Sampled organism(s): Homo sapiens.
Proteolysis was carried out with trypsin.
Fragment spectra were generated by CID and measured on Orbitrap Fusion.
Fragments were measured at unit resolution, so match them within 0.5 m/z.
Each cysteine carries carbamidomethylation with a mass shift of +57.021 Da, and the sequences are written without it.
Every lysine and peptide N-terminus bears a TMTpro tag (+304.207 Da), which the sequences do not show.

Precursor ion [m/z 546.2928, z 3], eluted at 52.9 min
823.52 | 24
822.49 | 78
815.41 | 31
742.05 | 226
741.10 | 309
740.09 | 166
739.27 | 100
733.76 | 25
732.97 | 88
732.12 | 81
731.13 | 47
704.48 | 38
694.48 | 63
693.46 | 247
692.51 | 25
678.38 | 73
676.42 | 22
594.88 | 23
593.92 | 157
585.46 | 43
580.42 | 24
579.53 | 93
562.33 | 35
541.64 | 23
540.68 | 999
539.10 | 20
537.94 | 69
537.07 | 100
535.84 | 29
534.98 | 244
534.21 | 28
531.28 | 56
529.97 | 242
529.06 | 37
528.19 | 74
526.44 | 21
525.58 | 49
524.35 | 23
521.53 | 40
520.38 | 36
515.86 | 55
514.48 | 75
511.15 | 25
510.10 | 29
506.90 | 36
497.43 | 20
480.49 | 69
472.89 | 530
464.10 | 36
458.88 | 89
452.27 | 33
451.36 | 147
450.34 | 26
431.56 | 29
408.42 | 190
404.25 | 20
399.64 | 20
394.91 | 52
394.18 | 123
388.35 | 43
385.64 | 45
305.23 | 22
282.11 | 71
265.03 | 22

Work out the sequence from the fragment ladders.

The uncharged mass of the precursor at m/z 546.2928 (3+) is 1635.857 Da.

Take water plus a proton (19.018) as the start and read the y series from the C-terminus:
y1 451.36: +432.34 = K(+304.21)
y2 579.53: +128.17 = Q
y3 693.46: +113.93 = N
y4 822.49: +129.03 = E
The whole peptide (MH+) lies 814.37 above the last y ion, matching a gap that this step does not resolve

For the b series, read from the N-terminus and start from a proton (1.007):
b1 404.25: +403.24 = V with the terminal +304.21
b3 678.38: +274.13 = possibly C(+57.02) + N, or H + H
b4 815.41: +137.03 = H

Result: V(274.13 Da)HENQK, incomplete where a mass is shown.

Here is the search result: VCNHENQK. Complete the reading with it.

Gap 274.13 -> C[+57.0215]N (274.074)
Whole peptide: calculated 1635.865 Da, measured 1635.857.

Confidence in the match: 0.99
Peaks accounted for:
m/z 404.25: b1
m/z 408.42: b4++
m/z 451.36: y1
m/z 452.27: y1 isotope
m/z 472.89: b5++
m/z 529.97: b6++
m/z 540.68: prec-H2O+++
m/z 579.53: y2
m/z 580.42: y2 isotope
m/z 593.92: b7++
m/z 678.38: b3
m/z 693.46: y3
m/z 694.48: y3 isotope
m/z 815.41: b4
m/z 822.49: y4
m/z 823.52: y4 isotope